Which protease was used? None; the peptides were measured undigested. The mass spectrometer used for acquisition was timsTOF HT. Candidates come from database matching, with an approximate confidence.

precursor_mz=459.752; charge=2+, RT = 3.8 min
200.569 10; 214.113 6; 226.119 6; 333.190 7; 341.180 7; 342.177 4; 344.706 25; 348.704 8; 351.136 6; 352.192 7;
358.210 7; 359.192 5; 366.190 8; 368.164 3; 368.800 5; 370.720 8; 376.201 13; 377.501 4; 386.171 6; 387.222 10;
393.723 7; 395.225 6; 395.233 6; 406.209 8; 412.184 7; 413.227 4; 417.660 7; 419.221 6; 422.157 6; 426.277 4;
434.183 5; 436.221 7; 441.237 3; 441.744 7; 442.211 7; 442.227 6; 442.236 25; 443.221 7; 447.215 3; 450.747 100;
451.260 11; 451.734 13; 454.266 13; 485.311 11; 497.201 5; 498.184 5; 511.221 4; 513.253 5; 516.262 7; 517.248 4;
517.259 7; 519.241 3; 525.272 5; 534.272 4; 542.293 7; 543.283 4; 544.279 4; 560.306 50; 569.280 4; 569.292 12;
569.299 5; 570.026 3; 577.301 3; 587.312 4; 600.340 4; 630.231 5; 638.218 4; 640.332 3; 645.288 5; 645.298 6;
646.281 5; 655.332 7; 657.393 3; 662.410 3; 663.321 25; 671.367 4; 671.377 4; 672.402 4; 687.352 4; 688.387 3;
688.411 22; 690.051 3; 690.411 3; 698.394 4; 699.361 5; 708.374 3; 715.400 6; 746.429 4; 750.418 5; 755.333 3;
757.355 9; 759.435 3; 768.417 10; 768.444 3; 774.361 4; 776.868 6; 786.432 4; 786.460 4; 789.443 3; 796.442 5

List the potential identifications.
ETKLDKAN 99%

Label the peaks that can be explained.
447.215 y4
560.306 y5
688.411 y6
344.706 y6^2
789.443 y7
395.225 y7^2
359.192 b3
587.312 b5
715.400 b6
358.210 b6^2
786.432 b7
393.723 b7^2
542.293 y5-18
543.283 y5-17
671.377 y6-17
341.180 b3-18
454.266 b4-18
569.292 b5-18
768.417 b7-18
450.747 precursor-18^2
485.311 internal KLDK

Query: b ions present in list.
b3, b5, b6 and b7.